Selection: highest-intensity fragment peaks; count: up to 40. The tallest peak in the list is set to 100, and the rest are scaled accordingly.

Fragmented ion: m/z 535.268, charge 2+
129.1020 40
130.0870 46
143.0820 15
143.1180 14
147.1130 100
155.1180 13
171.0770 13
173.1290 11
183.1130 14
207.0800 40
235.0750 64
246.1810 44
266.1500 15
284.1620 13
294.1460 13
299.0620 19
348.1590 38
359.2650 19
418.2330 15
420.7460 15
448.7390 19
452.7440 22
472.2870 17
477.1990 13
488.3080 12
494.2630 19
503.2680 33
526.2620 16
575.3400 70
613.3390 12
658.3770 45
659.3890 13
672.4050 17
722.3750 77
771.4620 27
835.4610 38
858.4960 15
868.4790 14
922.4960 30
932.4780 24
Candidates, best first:
- M[Oxidation]SLM[Oxidation]SEIVK | secure, 99%
Mods: oxidation on M1 and oxidation on M4 | Molecular formula: C44H80N10O16S2 | Calculated mass: 1068.5195 Da | Explained intensity: 76% | Backbone bonds with an ion: 8 of 8 | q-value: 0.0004 | Neutral mass: 1068.521 Da | Order not shown by the fragments: none
Peaks accounted for:
* 129.1020 = y1-H2O
* 130.0870 = y1-NH3
* 147.1130 = y1
* 171.0770 = b2-CH4SO
* 207.0800 = a2
* 235.0750 = b2
* 246.1810 = y2
* 284.1620 = b3-CH4SO
* 348.1590 = b3
* 359.2650 = y3
* 418.2330 = y7^2+
* 452.7440 = y8-H2O^2+
* 477.1990 = int. LM[Oxidation]SE
* 488.3080 = y4
* 503.2680 = prec-CH4SO^2+
* 526.2620 = prec-H2O^2+
* 575.3400 = y5
* 658.3770 = y6-CH4SO
* 722.3750 = y6
* 771.4620 = y7-CH4SO
* 835.4610 = y7
* 858.4960 = y8-CH4SO
* 922.4960 = y8

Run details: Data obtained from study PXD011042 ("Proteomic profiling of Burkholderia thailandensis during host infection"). Species in the dataset: Homo sapiens and Burkholderia thailandensis. Sample conditions: extract: total lysate (input); fraction: gel band 10. Digestion enzyme: trypsin. Tandem mass spectra were obtained on Q Exactive.